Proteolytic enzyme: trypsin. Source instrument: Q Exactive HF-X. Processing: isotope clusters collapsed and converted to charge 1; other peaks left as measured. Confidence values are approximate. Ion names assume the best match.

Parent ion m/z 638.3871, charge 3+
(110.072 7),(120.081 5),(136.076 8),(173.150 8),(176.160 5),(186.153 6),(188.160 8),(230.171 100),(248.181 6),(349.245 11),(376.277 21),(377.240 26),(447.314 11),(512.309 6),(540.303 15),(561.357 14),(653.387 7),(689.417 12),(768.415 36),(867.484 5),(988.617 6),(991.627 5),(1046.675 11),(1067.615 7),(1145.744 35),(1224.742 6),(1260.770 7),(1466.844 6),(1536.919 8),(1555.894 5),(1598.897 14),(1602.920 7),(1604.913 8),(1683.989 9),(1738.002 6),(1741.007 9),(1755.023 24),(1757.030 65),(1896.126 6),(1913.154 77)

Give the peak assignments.
* 120.081 = immonium F
* 136.076 = immonium Y
* 230.171 = tag ion
* 349.245 = a1
* 376.277 = y1
* 377.240 = b1
* 447.314 = y2
* 512.309 = a2
* 540.303 = b2
* 561.357 = y3
* 653.387 = b3
* 689.417 = y4
* 768.415 = b4
* 867.484 = b5
* 1046.675 = y5
* 1145.744 = y6
* 1224.742 = b6
* 1260.770 = y7
* 1466.844 = b8
* 1536.919 = y9
* 1913.154 = precursor

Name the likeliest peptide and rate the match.
1. [TMT6plex]-FYLDVK[TMT6plex]QNAK[TMT6plex] [very high]

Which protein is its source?
Transcriptional regulator protein Pur-beta (PURB, Q96QR8), residues 46 to 55; number of other genes with the same peptide: 1.